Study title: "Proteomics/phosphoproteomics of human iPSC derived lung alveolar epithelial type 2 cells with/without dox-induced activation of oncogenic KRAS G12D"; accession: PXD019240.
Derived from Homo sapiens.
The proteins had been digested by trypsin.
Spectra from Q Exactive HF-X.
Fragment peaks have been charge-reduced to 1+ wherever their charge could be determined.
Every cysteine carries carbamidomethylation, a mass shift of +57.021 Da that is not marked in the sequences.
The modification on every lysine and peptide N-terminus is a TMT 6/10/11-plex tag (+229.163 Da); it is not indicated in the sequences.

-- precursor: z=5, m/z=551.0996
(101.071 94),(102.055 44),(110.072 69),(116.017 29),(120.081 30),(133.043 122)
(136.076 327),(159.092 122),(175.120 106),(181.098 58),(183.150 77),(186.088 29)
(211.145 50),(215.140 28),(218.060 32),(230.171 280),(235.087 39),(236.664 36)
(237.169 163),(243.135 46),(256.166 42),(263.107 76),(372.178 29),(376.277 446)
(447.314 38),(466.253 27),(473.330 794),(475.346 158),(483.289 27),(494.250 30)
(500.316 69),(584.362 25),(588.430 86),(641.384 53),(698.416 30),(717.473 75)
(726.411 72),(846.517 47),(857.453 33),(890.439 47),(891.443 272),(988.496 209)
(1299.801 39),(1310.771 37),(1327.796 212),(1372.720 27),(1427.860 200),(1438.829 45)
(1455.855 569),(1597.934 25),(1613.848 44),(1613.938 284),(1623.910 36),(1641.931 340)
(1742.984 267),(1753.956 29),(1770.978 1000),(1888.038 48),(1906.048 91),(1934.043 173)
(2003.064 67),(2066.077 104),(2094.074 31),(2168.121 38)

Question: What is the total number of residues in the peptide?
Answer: 16 residues in total.

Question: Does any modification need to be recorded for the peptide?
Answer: Nope.

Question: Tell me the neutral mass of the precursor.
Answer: Evaluating 5 × (m/z − 1.00728) gives 2750.462 Da.

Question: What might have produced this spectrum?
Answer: RNPEMLKQWEYCGQPK [firm]

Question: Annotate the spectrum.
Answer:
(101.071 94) [immonium Q],(102.055 44) [immonium E],(110.072 69) [?],(116.017 29) [?],(120.081 30) [?],(133.043 122) [immonium C(cam)]
(136.076 327) [immonium Y],(159.092 122) [immonium W],(175.120 106) [?],(181.098 58) [?],(183.150 77) [?],(186.088 29) [GQ internal]
(211.145 50) [?],(215.140 28) [?],(218.060 32) [CG internal],(230.171 280) [whole tag],(235.087 39) [?],(236.664 36) [?]
(237.169 163) [y(2)++],(243.135 46) [?],(256.166 42) [?],(263.107 76) [?],(372.178 29) [?],(376.277 446) [y(1)+]
(447.314 38) [?],(466.253 27) [?],(473.330 794) [y(2)+],(475.346 158) [?],(483.289 27) [b(2)-NH3+],(494.250 30) [?]
(500.316 69) [b(2)+],(584.362 25) [y(3)-NH3+],(588.430 86) [?],(641.384 53) [y(4)-NH3+],(698.416 30) [a(4)+],(717.473 75) [?]
(726.411 72) [b(4)+],(846.517 47) [?],(857.453 33) [b(5)+],(890.439 47) [?],(891.443 272) [?],(988.496 209) [?]
(1299.801 39) [a(7)+],(1310.771 37) [b(7)-NH3+],(1327.796 212) [b(7)+],(1372.720 27) [?],(1427.860 200) [a(8)+],(1438.829 45) [b(8)-NH3+]
(1455.855 569) [b(8)+],(1597.934 25) [?],(1613.848 44) [?],(1613.938 284) [a(9)+],(1623.910 36) [?],(1641.931 340) [b(9)+]
(1742.984 267) [a(10)+],(1753.956 29) [b(10)-NH3+],(1770.978 1000) [b(10)+],(1888.038 48) [?],(1906.048 91) [a(11)+],(1934.043 173) [b(11)+]
(2003.064 67) [?],(2066.077 104) [a(12)+],(2094.074 31) [b(12)+],(2168.121 38) [?]

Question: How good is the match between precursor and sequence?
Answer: Calculated m/z 551.0994 implies an error of +0.4 ppm.

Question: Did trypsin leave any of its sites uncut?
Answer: 2, after R1 and K7.